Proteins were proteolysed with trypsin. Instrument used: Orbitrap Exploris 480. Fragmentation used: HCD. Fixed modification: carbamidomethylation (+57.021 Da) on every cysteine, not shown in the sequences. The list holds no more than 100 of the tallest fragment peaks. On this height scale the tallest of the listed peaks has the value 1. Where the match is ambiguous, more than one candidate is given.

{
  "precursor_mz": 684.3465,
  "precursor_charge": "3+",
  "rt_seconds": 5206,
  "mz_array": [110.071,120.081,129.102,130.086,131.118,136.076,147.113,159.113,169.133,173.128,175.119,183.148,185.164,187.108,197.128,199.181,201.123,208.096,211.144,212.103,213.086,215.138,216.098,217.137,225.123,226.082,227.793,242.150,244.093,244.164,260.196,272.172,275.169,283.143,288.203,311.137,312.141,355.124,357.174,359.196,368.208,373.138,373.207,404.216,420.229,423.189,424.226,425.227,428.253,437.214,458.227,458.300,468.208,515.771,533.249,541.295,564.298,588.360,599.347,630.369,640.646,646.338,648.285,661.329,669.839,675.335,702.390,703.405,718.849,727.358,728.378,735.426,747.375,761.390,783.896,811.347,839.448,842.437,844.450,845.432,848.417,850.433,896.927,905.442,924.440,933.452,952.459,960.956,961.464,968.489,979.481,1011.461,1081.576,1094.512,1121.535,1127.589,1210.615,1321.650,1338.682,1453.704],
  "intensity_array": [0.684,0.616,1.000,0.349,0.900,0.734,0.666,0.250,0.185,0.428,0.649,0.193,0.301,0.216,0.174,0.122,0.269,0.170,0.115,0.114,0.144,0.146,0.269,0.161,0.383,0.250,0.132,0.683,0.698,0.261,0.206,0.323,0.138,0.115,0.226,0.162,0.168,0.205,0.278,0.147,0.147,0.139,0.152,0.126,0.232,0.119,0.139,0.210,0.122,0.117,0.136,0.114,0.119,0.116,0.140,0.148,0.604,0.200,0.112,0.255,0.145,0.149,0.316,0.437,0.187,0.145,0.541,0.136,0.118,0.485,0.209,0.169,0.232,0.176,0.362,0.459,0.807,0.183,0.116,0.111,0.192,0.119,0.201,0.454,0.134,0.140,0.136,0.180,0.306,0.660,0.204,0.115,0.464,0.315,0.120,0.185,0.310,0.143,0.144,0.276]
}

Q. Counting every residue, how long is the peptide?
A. 17 amino acid residues.

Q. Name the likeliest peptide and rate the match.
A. LQNEIDQELEHNNSLVR [secure, 99%]

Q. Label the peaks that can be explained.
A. immonium H at 110.071, y1 at 175.119, b2-17 at 225.123, b2 at 242.150, int. DQE-18 at 355.124, int. DQE at 373.138, y7^2+ at 420.229, b4-17 at 468.208, y9^2+ at 541.295, y11-17^2+ at 661.329, y11^2+ at 669.839, y6 at 702.390, y12-17^2+ at 718.849, y12^2+ at 727.358, y13^2+ at 783.896, y7 at 839.448, y14^2+ at 848.417, y15-17^2+ at 896.927, y15^2+ at 905.442, y16-17^2+ at 960.956, y16-17^2+ 13C at 961.464, y8 at 968.489, y9 at 1081.576, y10 at 1210.615, y11-17 at 1321.650, y11 at 1338.682, y12 at 1453.704

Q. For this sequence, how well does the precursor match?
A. Calculated m/z: 684.3433; error: +4.7 ppm.

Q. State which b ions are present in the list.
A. b2.

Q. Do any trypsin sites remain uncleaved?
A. No.

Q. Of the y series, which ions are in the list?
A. y1, y6, y7, y8, y9, y10, y11, y12, y13, y14 and y15.